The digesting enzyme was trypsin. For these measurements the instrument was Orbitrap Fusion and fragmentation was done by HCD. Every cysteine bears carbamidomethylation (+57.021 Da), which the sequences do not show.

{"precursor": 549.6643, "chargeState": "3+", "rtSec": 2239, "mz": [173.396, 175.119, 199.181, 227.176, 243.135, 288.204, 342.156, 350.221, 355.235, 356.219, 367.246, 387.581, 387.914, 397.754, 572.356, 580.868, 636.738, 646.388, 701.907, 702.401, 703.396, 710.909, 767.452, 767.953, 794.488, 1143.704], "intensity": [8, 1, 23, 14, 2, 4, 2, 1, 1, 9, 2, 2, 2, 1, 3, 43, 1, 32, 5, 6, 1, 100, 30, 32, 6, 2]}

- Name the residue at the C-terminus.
  Residue: arginine (R).

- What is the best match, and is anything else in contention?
  ILQ[Deamidated]MPLRPPVVNIR (0.99)

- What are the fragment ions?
  175.12 [y1] | 288.20 [y2] | 794.49 [y7] | 580.87 [y10++] | 646.39 [y11++] | 710.91 [y12++] | 767.45 [y13++] | 227.18 [b2] | 356.22 [b3] | 1143.70 [y10-NH3] | 572.36 [y10-NH3++] | 702.40 [y12-NH3++] | 199.18 [a2] | 243.14 [LQ[Deamidated] internal] | 367.25 [PLR internal] | 767.95 [y13++ 13C]

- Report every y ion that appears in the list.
  y1, y2, y7, y10, y11, y12 and y13.

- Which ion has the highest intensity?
  It is y12++ at m/z 710.909: the last 12 residues (QMPLRPPVVNIR), charge 2+.

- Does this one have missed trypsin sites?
  None present.

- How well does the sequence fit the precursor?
  A theoretical m/z of 549.6640 puts the error at +0.5 ppm.